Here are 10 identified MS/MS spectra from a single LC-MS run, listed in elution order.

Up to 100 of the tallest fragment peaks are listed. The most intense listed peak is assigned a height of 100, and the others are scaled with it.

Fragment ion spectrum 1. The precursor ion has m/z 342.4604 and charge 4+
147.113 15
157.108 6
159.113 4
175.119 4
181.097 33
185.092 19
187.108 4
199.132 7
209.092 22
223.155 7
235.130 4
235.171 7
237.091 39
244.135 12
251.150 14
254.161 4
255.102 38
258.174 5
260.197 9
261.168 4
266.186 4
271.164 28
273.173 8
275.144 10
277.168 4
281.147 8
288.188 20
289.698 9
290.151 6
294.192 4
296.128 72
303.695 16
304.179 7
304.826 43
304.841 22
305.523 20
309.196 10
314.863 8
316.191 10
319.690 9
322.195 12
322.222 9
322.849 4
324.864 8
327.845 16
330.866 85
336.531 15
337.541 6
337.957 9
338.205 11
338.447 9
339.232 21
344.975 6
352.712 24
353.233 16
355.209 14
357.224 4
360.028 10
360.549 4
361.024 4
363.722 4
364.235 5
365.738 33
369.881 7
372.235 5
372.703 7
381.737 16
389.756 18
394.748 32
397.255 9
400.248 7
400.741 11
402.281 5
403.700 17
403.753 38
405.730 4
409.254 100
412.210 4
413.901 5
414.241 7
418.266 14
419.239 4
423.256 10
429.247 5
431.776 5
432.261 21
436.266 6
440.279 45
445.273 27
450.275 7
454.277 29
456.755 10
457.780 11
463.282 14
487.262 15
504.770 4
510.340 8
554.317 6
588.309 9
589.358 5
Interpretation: RSKDEKILHIK
Confidence: 90%
Explained peaks:
147.113	y1
199.132	y3++
235.130	b4-H2O++
244.135	b4++
260.197	y2
294.192	y7+++
337.957	parent-H2O++++
338.205	parent-NH3++++
355.209	b3-NH3
369.881	b9+++
372.235	b3
372.703	b6++
397.255	y3
429.247	b7++
431.776	y7-H2O++
487.262	b4
510.340	y4
554.317	b9++

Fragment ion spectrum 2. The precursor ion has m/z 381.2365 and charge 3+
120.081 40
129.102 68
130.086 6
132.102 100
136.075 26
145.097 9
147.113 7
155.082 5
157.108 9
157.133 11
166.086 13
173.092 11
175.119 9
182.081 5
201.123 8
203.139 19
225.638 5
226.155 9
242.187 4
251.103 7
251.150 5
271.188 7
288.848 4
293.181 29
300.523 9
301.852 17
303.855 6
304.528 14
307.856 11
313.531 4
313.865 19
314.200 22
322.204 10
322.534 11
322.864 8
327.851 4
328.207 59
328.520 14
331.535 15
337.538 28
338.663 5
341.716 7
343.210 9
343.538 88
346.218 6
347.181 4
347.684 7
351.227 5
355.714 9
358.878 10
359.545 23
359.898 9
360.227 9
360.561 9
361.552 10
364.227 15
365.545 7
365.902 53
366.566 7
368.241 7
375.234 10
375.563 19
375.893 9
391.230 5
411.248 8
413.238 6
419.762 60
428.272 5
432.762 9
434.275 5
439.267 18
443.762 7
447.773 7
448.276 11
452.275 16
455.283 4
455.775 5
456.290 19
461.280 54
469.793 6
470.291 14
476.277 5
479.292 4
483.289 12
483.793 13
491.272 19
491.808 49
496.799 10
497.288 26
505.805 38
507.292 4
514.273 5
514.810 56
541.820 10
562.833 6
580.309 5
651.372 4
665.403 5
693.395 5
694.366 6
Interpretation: RRHFLKTAL
Confidence: 99%
Explained peaks:
120.081	Imm-F
132.102	y1
157.108	b2++
203.139	y2
225.638	b3++
355.714	b5++
375.234	parent-H2O+++
375.563	parent-NH3+++
411.248	b6-NH3++
419.762	b6++
461.280	b7-H2O++
496.799	b8-H2O++
497.288	b8-NH3++
505.805	b8++
580.309	b4-NH3
693.395	b5-NH3

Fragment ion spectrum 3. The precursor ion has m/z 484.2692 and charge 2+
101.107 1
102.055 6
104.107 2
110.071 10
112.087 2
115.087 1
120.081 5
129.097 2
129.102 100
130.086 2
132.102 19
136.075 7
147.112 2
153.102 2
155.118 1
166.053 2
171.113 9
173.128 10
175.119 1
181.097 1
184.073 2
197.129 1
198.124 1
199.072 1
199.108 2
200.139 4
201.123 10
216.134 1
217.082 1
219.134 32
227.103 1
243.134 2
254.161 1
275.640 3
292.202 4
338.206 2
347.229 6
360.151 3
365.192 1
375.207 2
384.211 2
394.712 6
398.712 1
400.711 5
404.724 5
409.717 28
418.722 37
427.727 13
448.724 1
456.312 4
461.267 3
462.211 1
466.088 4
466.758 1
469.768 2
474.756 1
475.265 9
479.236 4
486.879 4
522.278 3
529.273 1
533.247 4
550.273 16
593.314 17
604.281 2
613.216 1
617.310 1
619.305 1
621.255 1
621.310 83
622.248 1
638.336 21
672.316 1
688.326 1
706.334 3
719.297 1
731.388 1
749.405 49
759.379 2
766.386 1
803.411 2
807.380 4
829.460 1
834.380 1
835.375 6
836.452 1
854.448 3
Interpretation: [-17.0265]-QPRNAAKSL
Confidence: 99%
Explained peaks:
101.107	Imm-K
112.087	Imm-R-NH3
132.102	y1
181.097	a2
198.124	int. KS-H2O
200.139	int. AK
201.123	y2-H2O
216.134	int. KS
219.134	y2
254.161	int. PR
275.640	b5++
347.229	y3
365.192	b3
375.207	b7++
409.717	b8-H2O++
418.722	b8++
462.211	b4-NH3
475.265	parent-H2O++
479.236	b4
522.278	a5
533.247	b5-NH3
550.273	b5
593.314	a6
604.281	b6-NH3
621.310	b6
731.388	b7-H2O
749.405	b7

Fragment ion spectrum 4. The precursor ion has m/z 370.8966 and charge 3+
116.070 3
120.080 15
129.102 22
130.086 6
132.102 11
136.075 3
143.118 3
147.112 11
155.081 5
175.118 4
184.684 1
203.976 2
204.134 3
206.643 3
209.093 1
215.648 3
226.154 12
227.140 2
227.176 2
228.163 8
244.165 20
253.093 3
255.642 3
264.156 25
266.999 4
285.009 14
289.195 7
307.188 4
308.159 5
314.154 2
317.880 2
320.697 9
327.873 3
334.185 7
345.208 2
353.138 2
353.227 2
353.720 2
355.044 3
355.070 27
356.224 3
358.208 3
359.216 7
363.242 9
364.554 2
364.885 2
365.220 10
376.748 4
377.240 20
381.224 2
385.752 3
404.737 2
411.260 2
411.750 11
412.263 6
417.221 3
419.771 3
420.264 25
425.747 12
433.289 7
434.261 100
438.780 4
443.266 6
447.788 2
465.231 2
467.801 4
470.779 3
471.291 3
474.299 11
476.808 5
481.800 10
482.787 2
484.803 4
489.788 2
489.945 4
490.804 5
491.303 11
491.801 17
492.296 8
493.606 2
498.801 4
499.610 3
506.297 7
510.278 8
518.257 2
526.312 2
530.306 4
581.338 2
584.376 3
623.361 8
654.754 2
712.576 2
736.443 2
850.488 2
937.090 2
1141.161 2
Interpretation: RVRDLLNPK
Confidence: 99%
Explained peaks:
120.080	b2-NH3++
129.102	y1-H2O
130.086	y1-NH3
147.112	y1
206.643	b3++
226.154	y2-H2O
227.140	y2-NH3
227.176	int. LL
244.165	y2
255.642	b4-NH3++
264.156	b4++
320.697	b5++
358.208	y3
365.220	parent-NH3+++
377.240	b6++
425.747	b7-NH3++
434.261	b7++
471.291	y4
482.787	b8++
510.278	b4-NH3
584.376	y5
623.361	b5-NH3
736.443	b6-NH3
850.488	b7-NH3

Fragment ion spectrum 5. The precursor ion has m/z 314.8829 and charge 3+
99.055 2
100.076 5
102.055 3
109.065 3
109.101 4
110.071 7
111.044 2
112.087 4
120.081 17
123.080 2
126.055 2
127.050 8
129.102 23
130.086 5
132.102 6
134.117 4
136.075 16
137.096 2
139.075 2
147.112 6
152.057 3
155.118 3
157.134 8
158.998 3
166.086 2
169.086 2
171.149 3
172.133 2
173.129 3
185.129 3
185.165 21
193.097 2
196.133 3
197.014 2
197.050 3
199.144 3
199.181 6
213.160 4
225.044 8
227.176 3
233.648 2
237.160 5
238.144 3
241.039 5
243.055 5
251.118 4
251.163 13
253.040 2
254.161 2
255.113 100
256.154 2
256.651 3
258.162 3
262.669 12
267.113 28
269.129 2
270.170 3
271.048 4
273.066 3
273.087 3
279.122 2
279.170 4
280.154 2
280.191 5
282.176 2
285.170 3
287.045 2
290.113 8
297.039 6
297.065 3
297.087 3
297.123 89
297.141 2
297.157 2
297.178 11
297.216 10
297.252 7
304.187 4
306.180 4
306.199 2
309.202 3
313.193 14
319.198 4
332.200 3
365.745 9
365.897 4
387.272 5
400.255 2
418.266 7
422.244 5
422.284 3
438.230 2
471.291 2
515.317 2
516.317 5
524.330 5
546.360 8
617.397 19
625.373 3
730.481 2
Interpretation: VIIAKVTAK
Confidence: 90%
Explained peaks:
129.102	y1-H2O
130.086	y1-NH3
147.112	y1
185.165	a2
213.160	b2
309.202	y6++
319.198	y3
365.745	y7++
400.255	y4-H2O
418.266	y4
422.284	y8++
546.360	y5
617.397	y6
730.481	y7

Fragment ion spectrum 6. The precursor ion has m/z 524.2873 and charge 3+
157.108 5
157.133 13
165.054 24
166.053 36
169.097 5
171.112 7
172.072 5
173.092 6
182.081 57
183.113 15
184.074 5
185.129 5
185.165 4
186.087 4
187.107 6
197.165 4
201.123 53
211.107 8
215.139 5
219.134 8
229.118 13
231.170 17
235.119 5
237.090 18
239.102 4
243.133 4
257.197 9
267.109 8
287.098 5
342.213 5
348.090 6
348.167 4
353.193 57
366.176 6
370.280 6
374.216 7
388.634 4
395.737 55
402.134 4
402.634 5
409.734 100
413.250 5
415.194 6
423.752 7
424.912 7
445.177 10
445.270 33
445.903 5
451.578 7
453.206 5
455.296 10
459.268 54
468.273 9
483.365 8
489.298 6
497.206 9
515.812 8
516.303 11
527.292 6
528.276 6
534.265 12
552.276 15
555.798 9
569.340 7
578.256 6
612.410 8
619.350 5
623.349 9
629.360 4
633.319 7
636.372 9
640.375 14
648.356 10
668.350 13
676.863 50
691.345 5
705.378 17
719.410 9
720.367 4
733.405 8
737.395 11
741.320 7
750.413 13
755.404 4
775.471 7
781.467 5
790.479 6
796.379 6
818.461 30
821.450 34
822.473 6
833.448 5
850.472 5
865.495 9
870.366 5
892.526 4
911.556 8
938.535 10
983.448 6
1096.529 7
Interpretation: KKLIEYYKNGDLS
Confidence: 99%
Explained peaks:
201.123	y2-H2O
219.134	y2
257.197	b2
370.280	b3
483.365	b4
612.410	b5
619.350	b10++
633.319	y6
668.350	b11-NH3++
676.863	b11++
733.405	b12++
775.471	b6
796.379	y7
938.535	b7

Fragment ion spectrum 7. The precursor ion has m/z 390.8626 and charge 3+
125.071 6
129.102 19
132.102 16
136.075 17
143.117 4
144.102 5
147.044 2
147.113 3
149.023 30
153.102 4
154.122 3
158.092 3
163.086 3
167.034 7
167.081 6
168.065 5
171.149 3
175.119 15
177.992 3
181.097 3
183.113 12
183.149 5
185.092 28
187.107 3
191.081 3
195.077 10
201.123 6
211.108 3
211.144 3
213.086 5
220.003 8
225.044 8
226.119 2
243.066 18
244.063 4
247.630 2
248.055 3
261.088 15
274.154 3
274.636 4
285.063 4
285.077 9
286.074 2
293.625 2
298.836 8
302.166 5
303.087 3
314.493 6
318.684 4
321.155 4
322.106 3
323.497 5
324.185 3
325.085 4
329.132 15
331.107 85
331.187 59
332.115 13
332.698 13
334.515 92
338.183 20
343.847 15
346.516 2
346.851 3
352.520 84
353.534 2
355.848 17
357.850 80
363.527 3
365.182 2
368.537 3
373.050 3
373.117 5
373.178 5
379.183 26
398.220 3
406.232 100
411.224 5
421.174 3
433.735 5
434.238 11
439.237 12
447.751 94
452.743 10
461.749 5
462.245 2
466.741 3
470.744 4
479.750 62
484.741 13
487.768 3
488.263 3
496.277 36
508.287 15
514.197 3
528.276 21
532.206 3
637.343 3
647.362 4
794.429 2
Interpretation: DPM[+15.9949]FRGIYR
Confidence: 99%
Explained peaks:
136.075	Imm-Y
158.092	y1-NH3
175.119	y1
185.092	a2
195.077	b2-H2O
213.086	b2
321.155	y2-NH3
324.185	y5-NH3++
332.698	y5++
338.183	y2
352.520	y8+++
406.232	y6++
434.238	y3-NH3
447.751	y7-CH4SO++
479.750	y7++
496.277	y8-CH4SO++
508.287	y4
528.276	y8++
647.362	y5-NH3
794.429	y6-NH3

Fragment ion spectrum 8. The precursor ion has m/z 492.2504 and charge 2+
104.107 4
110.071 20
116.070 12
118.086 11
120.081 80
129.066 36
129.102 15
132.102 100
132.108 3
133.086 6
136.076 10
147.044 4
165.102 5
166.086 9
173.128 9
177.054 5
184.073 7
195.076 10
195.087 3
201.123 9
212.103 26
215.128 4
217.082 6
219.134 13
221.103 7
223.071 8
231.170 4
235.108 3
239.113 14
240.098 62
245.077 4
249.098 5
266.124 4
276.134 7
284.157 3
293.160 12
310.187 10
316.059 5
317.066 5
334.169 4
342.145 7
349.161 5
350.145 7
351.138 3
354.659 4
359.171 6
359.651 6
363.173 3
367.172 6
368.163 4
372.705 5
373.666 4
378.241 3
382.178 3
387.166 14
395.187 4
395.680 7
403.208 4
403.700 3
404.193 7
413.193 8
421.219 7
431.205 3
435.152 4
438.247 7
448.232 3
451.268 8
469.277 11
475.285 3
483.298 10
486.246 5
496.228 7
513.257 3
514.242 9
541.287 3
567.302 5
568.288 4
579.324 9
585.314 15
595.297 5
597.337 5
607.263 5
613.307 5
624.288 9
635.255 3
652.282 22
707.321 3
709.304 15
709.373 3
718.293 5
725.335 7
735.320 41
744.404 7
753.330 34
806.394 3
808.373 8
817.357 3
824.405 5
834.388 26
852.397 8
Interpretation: [-17.0265]-QQFQHTVL
Confidence: 99%
Explained peaks:
110.071	Imm-H
120.081	Imm-F
132.102	y1
173.128	int. TV-CO
201.123	int. TV
212.103	a2
221.103	int. HT-H2O
223.071	b2-NH3
231.170	y2
239.113	int. HT
240.098	b2
266.124	int. QH
276.134	int. QF
349.161	int. QHT-H2O
359.171	a3
367.172	int. QHT
368.163	b6-H2O++
372.705	y6++
387.166	b3
404.193	int. QFQ
413.193	int. FQH
451.268	y4-H2O
469.277	y4
514.242	int. FQHT
579.324	y5-H2O
597.337	y5
624.288	a5
635.255	b5-NH3
652.282	b5
725.335	a6
735.320	b6-H2O
744.404	y6
753.330	b6
824.405	a7
834.388	b7-H2O
852.397	b7

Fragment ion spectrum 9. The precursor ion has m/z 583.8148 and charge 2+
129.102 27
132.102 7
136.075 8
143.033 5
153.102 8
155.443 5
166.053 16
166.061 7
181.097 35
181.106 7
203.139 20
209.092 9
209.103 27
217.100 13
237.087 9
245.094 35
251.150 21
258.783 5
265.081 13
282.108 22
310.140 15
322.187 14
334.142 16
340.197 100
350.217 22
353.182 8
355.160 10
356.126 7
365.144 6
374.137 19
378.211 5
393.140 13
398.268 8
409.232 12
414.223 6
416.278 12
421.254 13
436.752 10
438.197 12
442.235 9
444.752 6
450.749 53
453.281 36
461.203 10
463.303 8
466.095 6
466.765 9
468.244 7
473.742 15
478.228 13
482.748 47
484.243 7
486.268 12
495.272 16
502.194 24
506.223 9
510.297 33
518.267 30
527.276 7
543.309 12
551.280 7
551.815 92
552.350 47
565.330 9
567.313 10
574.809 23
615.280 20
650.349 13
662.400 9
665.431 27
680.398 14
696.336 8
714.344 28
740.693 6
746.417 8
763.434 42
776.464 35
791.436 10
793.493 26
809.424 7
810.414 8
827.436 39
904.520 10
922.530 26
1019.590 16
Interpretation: M[+15.9949]PEQIVIHAL
Confidence: 99%
Explained peaks:
132.102	y1
181.097	b2-CH4SO
181.106	int. HA-CO
203.139	y2
209.103	int. HA
217.100	a2
245.094	b2
251.150	int. IH
310.140	b3-CH4SO
322.187	y3-H2O
340.197	y3
350.217	int. VIH
355.160	int. PEQ
356.126	b3-H2O
374.137	b3
421.254	int. VIHA
438.197	b4-CH4SO
453.281	y4
463.303	int. IVIH
468.244	int. PEQI
473.742	b8-H2O++
482.748	b8++
502.194	b4
510.297	y9++
518.267	b9++
551.280	b5-CH4SO
551.815	parent-CH4SO++
552.350	y5
567.313	int. PEQIV
574.809	parent-H2O++
615.280	b5
650.349	b6-CH4SO
665.431	y6
680.398	int. PEQIVI
696.336	b6-H2O
714.344	b6
763.434	b7-CH4SO
776.464	y7-NH3
793.493	y7
809.424	b7-H2O
827.436	b7
904.520	y8-H2O
922.530	y8
1019.590	y9

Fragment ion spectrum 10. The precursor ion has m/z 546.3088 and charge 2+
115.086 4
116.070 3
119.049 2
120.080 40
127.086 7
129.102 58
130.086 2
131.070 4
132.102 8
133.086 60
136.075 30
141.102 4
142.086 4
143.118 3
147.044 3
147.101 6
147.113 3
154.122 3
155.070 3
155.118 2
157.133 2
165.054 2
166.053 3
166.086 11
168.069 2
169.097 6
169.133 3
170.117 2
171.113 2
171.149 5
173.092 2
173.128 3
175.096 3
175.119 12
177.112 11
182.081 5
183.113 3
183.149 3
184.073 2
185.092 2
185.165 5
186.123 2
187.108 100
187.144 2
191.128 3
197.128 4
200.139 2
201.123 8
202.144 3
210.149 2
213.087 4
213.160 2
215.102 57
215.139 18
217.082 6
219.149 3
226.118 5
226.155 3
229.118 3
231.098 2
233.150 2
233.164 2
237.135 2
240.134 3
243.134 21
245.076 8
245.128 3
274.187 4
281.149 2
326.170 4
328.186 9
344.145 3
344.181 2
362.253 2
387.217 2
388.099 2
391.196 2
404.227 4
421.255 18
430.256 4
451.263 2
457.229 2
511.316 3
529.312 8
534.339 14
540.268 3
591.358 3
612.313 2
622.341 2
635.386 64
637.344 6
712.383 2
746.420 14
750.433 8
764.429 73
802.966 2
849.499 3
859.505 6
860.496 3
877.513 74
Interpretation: DVLETIFVR
Confidence: 99%
Explained peaks:
120.080	Imm-F
175.119	y1
185.165	int. VL-CO
187.108	a2
187.144	int. TI-CO
197.128	int. TI-H2O
213.087	int. ET-H2O
213.160	int. VL
215.102	b2
215.139	int. TI
231.098	int. ET
243.134	int. LE
274.187	y2
326.170	int. LET-H2O
328.186	b3
344.181	int. LET
404.227	y3-NH3
421.255	y3
430.256	y7-H2O++
457.229	b4
534.339	y4
540.268	b5-H2O
635.386	y5
746.420	y6-H2O
764.429	y6
859.505	y7-H2O
877.513	y7

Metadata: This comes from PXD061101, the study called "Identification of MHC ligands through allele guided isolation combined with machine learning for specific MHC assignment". The sample was prepared from Homo sapiens. The study tests how the acetonitrile concentration used to elute MHC class I ligands from C18 cartridges changes which ligands are recovered, including modified peptides and allele-specific ligands. Immunoprecipitated MHC eluates from one cell line lysate were split and eluted with 5%, 20%, 35%, 50% acetonitrile or a sequential mix. The data also support a new MHC class I ligand prediction algorithm. W6/32 immunoprecipitation of MHC class I from CHAPS lysates, TFA elution, split onto C18 Sep-Pak with 5/20/35/50% ACN or sequential elution, C18 desalting; nanoLC (EASY-nLC 1200, C18-AQ, 44 min) on Orbitrap Exploris 480 / Q Exactive, DDA. Conditions of this sample: strain: LP-1; material: cell line MHC class I immunopeptides; extract: 50% acetonitrile C18 elution. A protease was not used on the sample before the peptides were measured. Peptide fragmentation: HCD.